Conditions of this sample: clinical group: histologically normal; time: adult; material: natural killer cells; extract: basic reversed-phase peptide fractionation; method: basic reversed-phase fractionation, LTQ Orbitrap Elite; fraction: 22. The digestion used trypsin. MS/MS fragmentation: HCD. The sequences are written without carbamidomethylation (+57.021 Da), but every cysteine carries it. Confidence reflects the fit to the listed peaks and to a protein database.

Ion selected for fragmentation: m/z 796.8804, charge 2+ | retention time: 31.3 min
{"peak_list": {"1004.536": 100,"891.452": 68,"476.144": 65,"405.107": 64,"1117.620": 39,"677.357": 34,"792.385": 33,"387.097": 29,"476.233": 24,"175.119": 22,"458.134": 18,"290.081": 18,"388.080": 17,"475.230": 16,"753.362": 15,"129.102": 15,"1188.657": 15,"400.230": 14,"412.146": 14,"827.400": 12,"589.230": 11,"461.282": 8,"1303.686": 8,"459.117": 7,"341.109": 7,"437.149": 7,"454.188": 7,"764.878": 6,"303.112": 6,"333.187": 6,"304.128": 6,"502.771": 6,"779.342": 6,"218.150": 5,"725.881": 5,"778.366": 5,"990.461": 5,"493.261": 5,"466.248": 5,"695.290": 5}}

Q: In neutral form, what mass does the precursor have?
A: 1591.746 Da, from (m/z − 1.00728) × 2.

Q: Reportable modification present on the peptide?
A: Yes, the peptide is modified: carbamylation on the N-terminus and deamidation on N1.

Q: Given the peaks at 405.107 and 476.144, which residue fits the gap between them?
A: Delta = 71.037; match: alanine (A) (residue mass 71.037).

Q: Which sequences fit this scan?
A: (carb)-N(deam)MDAIIVDSEKTGR
Estimated probability: 99%

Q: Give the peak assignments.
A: 175.119 y1 | 290.081 b2 | 333.187 y3 | 387.097 b3-H2O | 388.080 b3-NH3 | 405.107 b3 | 458.134 b4-H2O | 459.117 b4-NH3 | 461.282 y4 | 476.144 b4 | 502.771 y9++ | 589.230 b5 | 677.357 y6 | 792.385 y7 | 891.452 y8 | 1004.536 y9 | 1117.620 y10 | 1188.657 y11 | 1303.686 y12

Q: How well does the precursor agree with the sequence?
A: The theoretical value, m/z 796.8829, yields a relative error of -3.1 ppm.

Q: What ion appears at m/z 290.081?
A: The ion at m/z 290.081 is b2, corresponding to the first 2 residues (NM), charge 1+.